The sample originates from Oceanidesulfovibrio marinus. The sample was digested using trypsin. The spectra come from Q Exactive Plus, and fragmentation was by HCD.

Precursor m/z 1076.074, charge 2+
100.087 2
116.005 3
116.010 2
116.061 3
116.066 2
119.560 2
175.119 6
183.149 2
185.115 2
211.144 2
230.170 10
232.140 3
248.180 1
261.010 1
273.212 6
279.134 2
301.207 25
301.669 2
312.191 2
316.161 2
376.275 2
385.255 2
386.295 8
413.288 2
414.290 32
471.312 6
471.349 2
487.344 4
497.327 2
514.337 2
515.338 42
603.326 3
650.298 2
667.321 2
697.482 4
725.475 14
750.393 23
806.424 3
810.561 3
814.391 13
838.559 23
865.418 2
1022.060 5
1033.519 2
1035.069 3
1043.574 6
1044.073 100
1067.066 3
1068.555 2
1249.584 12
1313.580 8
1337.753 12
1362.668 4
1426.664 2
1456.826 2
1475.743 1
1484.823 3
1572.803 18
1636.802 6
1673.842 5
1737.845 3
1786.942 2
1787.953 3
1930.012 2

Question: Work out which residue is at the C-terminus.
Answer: R, that is, arginine.

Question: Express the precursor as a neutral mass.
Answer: Computed: 2150.133 Da. Method: (m/z − 1.00728) × 2.

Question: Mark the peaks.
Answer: precursor-64^2 = 1044.073, b3 = 515.338, b2 = 414.290, b1 = 301.207, b6 = 838.559, y6-64 = 750.393, y14-64 = 1572.803, b5 = 725.475, y6 = 814.391, b11 = 1337.753, y11-64 = 1249.584, intact tag = 230.170, y11 = 1313.580, a2 = 386.295, y1 = 175.119, a1 = 273.212, y14 = 1636.802, y15-64 = 1673.842, a5 = 697.482, a3 = 487.344, y12-64 = 1362.668, y5-64 = 603.326, precursor-18^2 = 1067.066, a6 = 810.561, y16-64+i = 1787.953, y15 = 1737.845, b12 = 1484.823, y5 = 667.321, y7-64 = 865.418, b3-18 = 497.327, int. PI = 211.144, y16-64 = 1786.942, y12 = 1426.664, int. PI-28 = 183.149, a12 = 1456.826, int. ITP = 312.191, y5-17 = 650.298, y13-64 = 1475.743

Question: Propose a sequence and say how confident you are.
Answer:
1) [+229.1629]-AITPILPSAEDFPFTM[+15.9949]R, probability 0.99

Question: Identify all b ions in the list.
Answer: b1, b2, b3, b5, b6, b11 and b12.